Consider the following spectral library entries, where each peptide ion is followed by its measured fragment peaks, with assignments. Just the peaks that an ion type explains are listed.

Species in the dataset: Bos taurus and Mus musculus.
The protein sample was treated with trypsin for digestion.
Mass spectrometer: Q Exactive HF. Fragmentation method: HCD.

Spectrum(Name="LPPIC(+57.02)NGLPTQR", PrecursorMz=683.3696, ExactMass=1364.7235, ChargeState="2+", mz=np.array([175.119,183.149,211.144,230.113,308.197,484.254,501.281,578.301,618.312,626.826,671.385,785.428,945.457,1058.532,1155.594]), y=np.array([12,50,20,3,10,4,24,7,4,100,6,9,31,10,77]), label=["y1","a2","b2","int TQ","b3","y4-NH3","y4","y10^2","y11-NH3^2","y11^2","y6","y7","y8","y9","y10"])
Estimated confidence: very strong, 99%